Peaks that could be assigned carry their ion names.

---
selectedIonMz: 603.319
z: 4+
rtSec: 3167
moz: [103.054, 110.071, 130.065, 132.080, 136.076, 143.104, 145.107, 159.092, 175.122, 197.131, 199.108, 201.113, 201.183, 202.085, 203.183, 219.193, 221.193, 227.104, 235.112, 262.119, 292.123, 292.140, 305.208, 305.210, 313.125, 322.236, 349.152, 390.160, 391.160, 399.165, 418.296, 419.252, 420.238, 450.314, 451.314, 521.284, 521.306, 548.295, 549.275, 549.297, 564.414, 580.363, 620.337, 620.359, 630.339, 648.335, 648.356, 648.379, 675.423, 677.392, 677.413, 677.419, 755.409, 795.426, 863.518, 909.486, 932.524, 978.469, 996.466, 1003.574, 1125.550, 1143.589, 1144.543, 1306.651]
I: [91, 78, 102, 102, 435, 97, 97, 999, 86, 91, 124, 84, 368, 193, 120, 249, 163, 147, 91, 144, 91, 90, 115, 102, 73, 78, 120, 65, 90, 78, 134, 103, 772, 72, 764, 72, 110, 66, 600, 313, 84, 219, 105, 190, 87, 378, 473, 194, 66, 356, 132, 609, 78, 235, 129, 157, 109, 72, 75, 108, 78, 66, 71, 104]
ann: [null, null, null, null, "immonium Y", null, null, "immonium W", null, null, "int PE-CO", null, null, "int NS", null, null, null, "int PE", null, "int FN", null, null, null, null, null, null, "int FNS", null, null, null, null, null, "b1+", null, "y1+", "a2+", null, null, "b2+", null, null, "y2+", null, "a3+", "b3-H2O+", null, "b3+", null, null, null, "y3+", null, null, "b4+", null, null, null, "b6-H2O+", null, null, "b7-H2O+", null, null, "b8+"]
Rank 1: (+304.21)-DEVFNSFYQLWPEK(+304.21)
Assignment confidence: 0.99
Theoretical neutral mass: 2409.2466 Da
Intensity explained: 50%
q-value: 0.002
Residues whose order the peaks leave open: N5-Y8, Q9-W11

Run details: Derived from Arachis hypogaea. Sample details: run type: fraction series; material: shell; extract: high-pH reversed-phase peptide fraction; itraq channels: mixed treatment conditions. Protein digestion was performed with trypsin. What were the spectra measured on? TripleTOF 5600.